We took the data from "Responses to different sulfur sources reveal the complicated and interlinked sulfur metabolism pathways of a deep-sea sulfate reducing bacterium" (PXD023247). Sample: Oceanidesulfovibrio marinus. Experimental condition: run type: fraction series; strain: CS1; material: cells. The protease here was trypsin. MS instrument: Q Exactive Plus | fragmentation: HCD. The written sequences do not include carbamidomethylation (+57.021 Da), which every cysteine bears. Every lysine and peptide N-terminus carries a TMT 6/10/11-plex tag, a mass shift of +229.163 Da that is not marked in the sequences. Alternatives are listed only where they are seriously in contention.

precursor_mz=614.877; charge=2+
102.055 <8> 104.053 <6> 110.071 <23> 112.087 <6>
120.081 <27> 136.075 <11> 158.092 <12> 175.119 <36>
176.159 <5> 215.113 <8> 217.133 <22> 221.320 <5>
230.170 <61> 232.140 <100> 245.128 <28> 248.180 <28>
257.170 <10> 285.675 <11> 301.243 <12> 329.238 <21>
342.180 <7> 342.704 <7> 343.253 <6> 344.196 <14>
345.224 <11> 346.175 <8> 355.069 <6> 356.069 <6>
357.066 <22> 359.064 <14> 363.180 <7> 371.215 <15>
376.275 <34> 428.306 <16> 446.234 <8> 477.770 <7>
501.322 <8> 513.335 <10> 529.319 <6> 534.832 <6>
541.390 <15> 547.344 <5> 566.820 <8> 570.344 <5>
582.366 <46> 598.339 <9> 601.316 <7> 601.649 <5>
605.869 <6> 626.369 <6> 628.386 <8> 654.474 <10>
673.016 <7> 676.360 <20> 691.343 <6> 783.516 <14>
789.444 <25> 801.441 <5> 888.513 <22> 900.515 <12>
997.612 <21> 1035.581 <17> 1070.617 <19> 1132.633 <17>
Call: VVIIEVDGR
Confidence in the match: 0.99
Alternatives: none in contention
Molecular formula: C52[13C]4H98N13[15N]O16
Calculated mass: 1227.7390 Da
Bond coverage: 7 of 8
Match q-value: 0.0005
Measured neutral mass: 1227.739 Da
Order not shown by the fragments: V6-D7
Peaks accounted for: 102.055 (imm(E)), 112.087 (imm(R-NH3)), 158.092 (y1-NH3), 175.119 (y1), 215.113 (y2-NH3), 230.170 (intact tag), 232.140 (y2), 301.243 (a1), 329.238 (b1), 428.306 (b2), 446.234 (y4), 541.390 (b3), 605.869 (precursor-H2O^2), 654.474 (b4), 783.516 (b5), 801.441 (y7), 900.515 (y8), 997.612 (b7)